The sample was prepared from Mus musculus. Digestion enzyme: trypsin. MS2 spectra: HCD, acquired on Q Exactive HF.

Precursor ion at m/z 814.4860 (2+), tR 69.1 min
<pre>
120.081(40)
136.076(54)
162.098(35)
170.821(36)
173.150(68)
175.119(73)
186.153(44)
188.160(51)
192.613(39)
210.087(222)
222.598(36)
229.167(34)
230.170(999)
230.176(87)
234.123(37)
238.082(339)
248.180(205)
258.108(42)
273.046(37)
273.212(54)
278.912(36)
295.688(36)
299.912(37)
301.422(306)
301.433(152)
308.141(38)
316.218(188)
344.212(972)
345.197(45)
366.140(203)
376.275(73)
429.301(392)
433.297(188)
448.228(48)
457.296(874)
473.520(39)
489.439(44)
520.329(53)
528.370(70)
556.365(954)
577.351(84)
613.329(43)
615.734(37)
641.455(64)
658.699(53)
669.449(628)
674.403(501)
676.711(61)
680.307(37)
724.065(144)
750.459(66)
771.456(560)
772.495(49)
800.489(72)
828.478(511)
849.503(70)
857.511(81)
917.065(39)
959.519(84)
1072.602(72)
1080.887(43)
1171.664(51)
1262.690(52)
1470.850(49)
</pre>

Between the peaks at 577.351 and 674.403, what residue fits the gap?
The residue mass of proline (P) is 97.053, which matches the gap of 97.052.

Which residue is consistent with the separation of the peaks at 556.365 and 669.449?
Gap 113.084: leucine or isoleucine (L/I), residue mass 113.084.

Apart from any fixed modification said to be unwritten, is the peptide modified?
Affirmative: a TMT 6/10/11-plex tag on the N-terminus and a TMT 6/10/11-plex tag on K12.

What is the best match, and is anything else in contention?
- [+229.1629]-NIVLMGPPGSGK[+229.1629] (99%)

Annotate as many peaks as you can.
230.17 tag ion, 316.22 a1+, 344.21 b1+, 376.28 y1+, 429.30 a2+, 433.30 y2+, 457.30 b2+, 520.33 y3+, 528.37 a3+, 556.37 b3+, 577.35 y4+, 641.46 a4+, 669.45 b4+, 674.40 y5+, 771.46 y6+, 772.50 a5+, 800.49 b5+, 828.48 y7+, 857.51 b6+, 959.52 y8+, 1072.60 y9+, 1171.66 y10+

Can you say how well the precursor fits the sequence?
Error +2.6 ppm vs. calculated m/z 814.4839.

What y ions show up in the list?
y1, y2, y3, y4, y5, y6, y7, y8, y9 and y10.

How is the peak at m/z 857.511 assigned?
The ion at m/z 857.511 is b6+, corresponding to the first 6 residues (NIVLMG), charge 1+.